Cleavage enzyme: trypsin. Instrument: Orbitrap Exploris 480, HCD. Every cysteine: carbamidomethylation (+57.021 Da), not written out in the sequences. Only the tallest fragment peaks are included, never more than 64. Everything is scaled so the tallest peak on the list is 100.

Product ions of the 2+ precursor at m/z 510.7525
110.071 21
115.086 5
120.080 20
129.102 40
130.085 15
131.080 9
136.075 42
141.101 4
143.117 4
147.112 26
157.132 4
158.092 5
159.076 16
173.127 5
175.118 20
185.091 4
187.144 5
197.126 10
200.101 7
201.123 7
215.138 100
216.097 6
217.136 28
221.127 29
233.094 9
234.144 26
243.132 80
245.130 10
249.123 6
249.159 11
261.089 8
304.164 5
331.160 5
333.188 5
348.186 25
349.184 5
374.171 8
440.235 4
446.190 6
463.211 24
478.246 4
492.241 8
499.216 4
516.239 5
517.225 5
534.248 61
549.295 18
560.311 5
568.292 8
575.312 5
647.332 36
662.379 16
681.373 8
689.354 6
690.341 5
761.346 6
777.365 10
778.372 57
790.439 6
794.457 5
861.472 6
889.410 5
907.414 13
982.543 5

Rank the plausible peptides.
* LEMIADNSK | 0.99

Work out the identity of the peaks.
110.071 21 ?
115.086 5 ?
120.080 20 ?
129.102 40 y1-H2O
130.085 15 y1-NH3
131.080 9 ?
136.075 42 ?
141.101 4 ?
143.117 4 ?
147.112 26 y1
157.132 4 ?
158.092 5 ?
159.076 16 ?
173.127 5 ?
175.118 20 ?
185.091 4 ?
187.144 5 ?
197.126 10 ?
200.101 7 ?
201.123 7 ?
215.138 100 a2
216.097 6 ?
217.136 28 internal-MI-CO
221.127 29 ?
233.094 9 internal-EM-CO
234.144 26 y2
243.132 80 b2
245.130 10 internal-MI
249.123 6 ?
249.159 11 ?
261.089 8 internal-EM
304.164 5 ?
331.160 5 y3-NH3
333.188 5 ?
348.186 25 y3
349.184 5 ?
374.171 8 b3
440.235 4 ?
446.190 6 y4-NH3
463.211 24 y4
478.246 4 ?
492.241 8 ?
499.216 4 ?
516.239 5 y5-H2O
517.225 5 y5-NH3
534.248 61 y5
549.295 18 ?
560.311 5 ?
568.292 8 ?
575.312 5 ?
647.332 36 y6
662.379 16 ?
681.373 8 ?
689.354 6 ?
690.341 5 ?
761.346 6 y7-NH3
777.365 10 ?
778.372 57 y7
790.439 6 ?
794.457 5 ?
861.472 6 ?
889.410 5 y8-H2O
907.414 13 y8
982.543 5 ?

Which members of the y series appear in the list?
y1, y2, y3, y4, y5, y6, y7 and y8.

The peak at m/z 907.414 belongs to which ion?
m/z 907.414: y8, the last 8 residues (EMIADNSK), charge 1+.

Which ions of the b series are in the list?
b2 and b3.

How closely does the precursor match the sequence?
The calculated m/z comes out at 510.7551, for an error of -5.2 ppm.